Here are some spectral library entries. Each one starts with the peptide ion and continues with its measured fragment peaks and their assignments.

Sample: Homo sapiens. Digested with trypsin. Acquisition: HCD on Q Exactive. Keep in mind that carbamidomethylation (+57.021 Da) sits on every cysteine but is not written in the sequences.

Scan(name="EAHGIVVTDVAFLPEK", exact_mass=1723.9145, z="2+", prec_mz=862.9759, mz_values=[120.0821, 129.1039, 130.0883, 136.0777, 147.1156, 175.1181, 185.0954, 203.1054, 298.1378, 316.1549, 338.1484, 373.2139, 395.1677, 411.2205, 429.2420, 480.2573, 508.2599, 602.3149, 607.3214, 613.2882, 631.3007, 717.3433, 726.3560, 762.9376, 763.4173, 840.4581, 845.4539, 846.4094, 853.9620, 975.4241, 976.4442, 1019.5173, 1089.5103, 1092.5660, 1118.6208, 1133.6216, 1134.6104, 1217.6938, 1239.6265, 1387.7861], intensity_values=[38, 26, 13, 20, 18, 12, 15, 15, 29, 38, 16, 64, 20, 12, 21, 14, 22, 100, 13, 21, 16, 12, 12, 27, 14, 16, 14, 15, 15, 18, 18, 14, 12, 14, 20, 16, 21, 26, 13, 18], ion=["imm F", "y1-H2O", "y1-NH3", "", "y1", "", "", "", "", "internal VTD", "b3", "y3", "b4", "", "", "a5", "b5", "", "b6", "", "", "", "", "y14²⁺", "", "", "", "", "precursor-H2O²⁺", "", "", "", "", "b11", "y10", "", "", "y11", "b12", "y13"])
Probability: 98%

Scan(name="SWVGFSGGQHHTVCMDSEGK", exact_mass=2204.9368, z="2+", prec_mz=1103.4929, mz_values=[204.1366, 246.1262, 274.1216, 333.1809, 373.1926, 420.2141, 430.2146, 535.2437, 666.2863, 815.3524, 826.3170, 888.8930, 893.9089, 894.3763, 908.4342, 917.3886, 925.3862, 958.4203, 966.9219, 1001.9133, 1026.4363, 1043.4840, 1085.5203, 1086.4932, 1094.4633, 1094.9714, 1163.5000, 1164.4822, 1180.5465, 1181.5323, 1281.5966, 1300.5560, 1377.6582, 1380.6597, 1485.6069, 1542.6365, 1629.6508, 1786.7097, 1833.7216, 1834.7650], intensity_values=[33, 35, 100, 14, 17, 69, 21, 25, 20, 20, 55, 14, 15, 13, 13, 54, 25, 15, 56, 18, 44, 28, 20, 17, 54, 79, 54, 26, 24, 15, 20, 33, 34, 28, 13, 31, 38, 27, 36, 28], ion=["y2", "a2", "b2", "y3", "b3", "y4", "b4", "y5", "y6", "y15²⁺", "y7", "y16²⁺", "", "", "", "y17²⁺", "y8", "y18-NH3²⁺", "y18²⁺", "b18²⁺", "y9", "b10", "", "", "", "precursor-NH3²⁺", "y10", "", "b11", "", "b12", "y11", "", "b13", "", "y14", "", "", "", ""])
Probability: 99%